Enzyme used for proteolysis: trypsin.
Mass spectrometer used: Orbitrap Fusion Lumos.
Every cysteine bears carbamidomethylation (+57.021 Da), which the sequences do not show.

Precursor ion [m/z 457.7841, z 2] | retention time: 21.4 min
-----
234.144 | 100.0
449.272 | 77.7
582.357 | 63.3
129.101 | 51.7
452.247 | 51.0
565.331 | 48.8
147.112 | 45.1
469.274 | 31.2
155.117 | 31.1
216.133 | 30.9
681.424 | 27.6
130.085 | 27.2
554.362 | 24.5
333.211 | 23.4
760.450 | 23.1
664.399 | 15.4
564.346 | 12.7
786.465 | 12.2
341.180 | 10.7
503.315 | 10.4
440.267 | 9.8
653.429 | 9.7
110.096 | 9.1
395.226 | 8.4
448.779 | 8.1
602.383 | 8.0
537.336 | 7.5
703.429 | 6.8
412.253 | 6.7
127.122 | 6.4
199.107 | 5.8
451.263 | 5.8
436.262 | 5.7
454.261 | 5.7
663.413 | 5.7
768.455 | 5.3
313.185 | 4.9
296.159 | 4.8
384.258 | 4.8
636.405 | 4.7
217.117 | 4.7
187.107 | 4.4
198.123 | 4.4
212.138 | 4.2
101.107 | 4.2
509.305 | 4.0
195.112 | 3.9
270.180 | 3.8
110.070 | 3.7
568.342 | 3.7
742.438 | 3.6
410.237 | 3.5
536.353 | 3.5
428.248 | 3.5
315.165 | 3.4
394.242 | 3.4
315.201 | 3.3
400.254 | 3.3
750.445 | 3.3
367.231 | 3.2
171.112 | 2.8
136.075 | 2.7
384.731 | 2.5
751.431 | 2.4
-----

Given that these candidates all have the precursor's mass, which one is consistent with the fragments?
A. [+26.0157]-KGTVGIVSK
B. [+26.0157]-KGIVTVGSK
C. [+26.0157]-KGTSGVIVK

The answer is A, [+26.0157]-KGTVGIVSK.

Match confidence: 90%
Annotated peaks: y1+ 147.112, y2+ 234.144, y3+ 333.211, y5+ 503.315, y6+ 602.383, y7+ 703.429, y8+ 760.450, b1+ 155.117, b2+ 212.138, b3+ 313.185, b4+ 412.253, b5+ 469.274, b6+ 582.357, b7+ 681.424, b8+ 768.455, b8++ 384.731, y1-H2O+ 129.101, y1-NH3+ 130.085, y2-H2O+ 216.133, y2-NH3+ 217.117, y3-H2O+ 315.201, y8-H2O+ 742.438, b2-NH3+ 195.112, b3-NH3+ 296.159, b4-H2O+ 394.242, b4-NH3+ 395.226, b5-H2O+ 451.263, b5-NH3+ 452.247, b6-H2O+ 564.346, b6-NH3+ 565.331, b7-H2O+ 663.413, b7-NH3+ 664.399, b8-H2O+ 750.445, b8-NH3+ 751.431, a1+ 127.122, a4+ 384.258, a6+ 554.362, a7+ 653.429, precursor-H2O++ 448.779, precursor-NH3++ 449.272, int(GI) 171.112, int(VS) 187.107, int(VGI) 270.180, int(GTVG) 315.165, immonium K 101.107